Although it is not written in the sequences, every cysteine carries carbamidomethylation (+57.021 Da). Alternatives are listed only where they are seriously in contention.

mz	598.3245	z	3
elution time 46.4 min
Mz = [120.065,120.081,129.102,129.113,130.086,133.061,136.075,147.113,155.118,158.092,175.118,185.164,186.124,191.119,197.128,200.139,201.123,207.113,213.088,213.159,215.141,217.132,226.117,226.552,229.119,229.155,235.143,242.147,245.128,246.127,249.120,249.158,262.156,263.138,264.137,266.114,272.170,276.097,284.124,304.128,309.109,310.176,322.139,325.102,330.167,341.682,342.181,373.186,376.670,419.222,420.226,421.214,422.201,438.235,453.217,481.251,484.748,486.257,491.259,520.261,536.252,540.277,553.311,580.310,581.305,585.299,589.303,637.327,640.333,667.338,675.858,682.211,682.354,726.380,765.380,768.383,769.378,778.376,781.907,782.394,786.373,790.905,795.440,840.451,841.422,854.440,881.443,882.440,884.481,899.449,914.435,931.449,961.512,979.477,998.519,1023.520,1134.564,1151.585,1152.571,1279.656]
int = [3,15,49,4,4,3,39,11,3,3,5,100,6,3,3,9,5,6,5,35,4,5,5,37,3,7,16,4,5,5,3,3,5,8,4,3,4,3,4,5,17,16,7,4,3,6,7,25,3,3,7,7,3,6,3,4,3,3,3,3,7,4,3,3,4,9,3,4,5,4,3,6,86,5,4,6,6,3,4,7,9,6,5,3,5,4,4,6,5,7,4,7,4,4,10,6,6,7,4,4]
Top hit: LVETAKQNNIPFQYK [high, 99%]
Mods: none
Theoretical neutral mass: 1791.9519 Da
Error: -0.1 ppm
Intensity explained: 62%
Backbone bonds with an ion: 14 of 14
Protein: M42 family peptidase (CBS1_04250, A0ABX5QRI4)
Protein positions: 264-278
Organism: Fervidobacterium changbaicum
Neutral mass: 1791.952 Da
Assigned peaks: 147.113: y1+, 310.176: y2+, 438.235: y3+, 585.299: y4+, 682.354: y5+, 341.682: y5++, 795.440: y6+, 1023.520: y8+, 1151.585: y9+, 1279.656: y10+, 640.333: y10++, 675.858: y11++, 726.380: y12++, 790.905: y13++, 840.451: y14++, 213.159: b2+, 884.481: b8+, 998.519: b9+, 129.102: y1-H2O+, 130.086: y1-NH3+, 420.226: y3-H2O+, 421.214: y3-NH3+, 1134.564: y9-NH3+, 667.338: y11-NH3++, 781.907: y13-H2O++, 782.394: y13-NH3++, 491.259: b9-NH3++, 185.164: a2+, 200.139: internal-AK, 201.123: internal-VE-CO, 217.132: internal-PF-CO, 229.119: internal-VE, 245.128: internal-PF, 330.167: internal-VET, 373.186: internal-PFQ, 536.252: internal-PFQY, 120.081: immonium F, 136.075: immonium Y

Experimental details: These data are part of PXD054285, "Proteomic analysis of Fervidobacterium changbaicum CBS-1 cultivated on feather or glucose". In terms of species, the sample is from Fervidobacterium changbaicum. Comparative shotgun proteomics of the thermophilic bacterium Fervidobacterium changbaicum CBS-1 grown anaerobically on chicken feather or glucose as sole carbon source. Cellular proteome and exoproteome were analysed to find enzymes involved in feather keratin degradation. The sample: strain: CBS-1; genome: CP026721. Enzymatic digestion was performed using trypsin. The experiment used Orbitrap Exploris 480 as its mass spectrometer.